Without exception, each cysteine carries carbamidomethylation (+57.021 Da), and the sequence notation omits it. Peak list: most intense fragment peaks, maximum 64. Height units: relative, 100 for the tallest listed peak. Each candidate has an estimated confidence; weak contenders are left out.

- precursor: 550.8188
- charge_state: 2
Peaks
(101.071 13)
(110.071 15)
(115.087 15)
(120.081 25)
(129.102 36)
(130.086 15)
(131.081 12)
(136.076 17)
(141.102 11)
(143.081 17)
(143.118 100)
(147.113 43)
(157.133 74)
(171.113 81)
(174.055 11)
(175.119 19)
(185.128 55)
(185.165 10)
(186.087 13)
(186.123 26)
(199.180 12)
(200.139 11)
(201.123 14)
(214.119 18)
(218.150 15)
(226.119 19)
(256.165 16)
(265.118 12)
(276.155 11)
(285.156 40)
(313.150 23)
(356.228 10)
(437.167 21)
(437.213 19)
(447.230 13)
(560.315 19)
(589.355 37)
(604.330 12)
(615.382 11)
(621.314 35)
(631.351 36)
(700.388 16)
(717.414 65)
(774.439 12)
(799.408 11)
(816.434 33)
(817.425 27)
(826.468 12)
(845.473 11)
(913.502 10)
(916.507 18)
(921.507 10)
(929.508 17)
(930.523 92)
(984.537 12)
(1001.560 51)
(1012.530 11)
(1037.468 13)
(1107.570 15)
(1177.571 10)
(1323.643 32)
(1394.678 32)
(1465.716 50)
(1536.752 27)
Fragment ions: y(1) = 147.11, y(2) = 276.16, y(5) = 589.36, y(6) = 717.41, y(8) = 930.52, y(9) = 1001.56, b(2) = 171.11, b(3) = 285.16, y(1)-H2O = 129.10, y(1)-NH3 = 130.09, y(6)-NH3 = 700.39, y(8)-NH3 = 913.50, y(9)-NH3 = 984.54, a(2) = 143.12, immonium Q = 101.07
Suggested sequence: VANVQSLLEK, probability 99%
Modifications: none
Chemical formula: C48H85N13O16
Calculated mass: 1099.6237 Da
Precursor error: -0.6 ppm
Intensity explained: 39%
Cleavages seen: 7 of 9
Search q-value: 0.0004
Neutral mass: 1099.623 Da

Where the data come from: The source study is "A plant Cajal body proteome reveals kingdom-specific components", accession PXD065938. The sample originates from Nicotiana benthamiana. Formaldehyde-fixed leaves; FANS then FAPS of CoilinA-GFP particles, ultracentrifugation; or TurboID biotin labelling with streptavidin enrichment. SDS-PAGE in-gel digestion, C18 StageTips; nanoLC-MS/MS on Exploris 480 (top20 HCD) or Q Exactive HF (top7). Sample details: material: leaf nuclear fractions and isolated Cajal bodies; extract: fluorescence-activated sorted nuclei and particles, crosslink reversed; method: label-free, Orbitrap Exploris 480, top20 HCD; pooled peak list. Proteolytic enzyme: trypsin. The peak lists were processed by MaxQuant, which moves fragments of known charge to their 1+ m/z.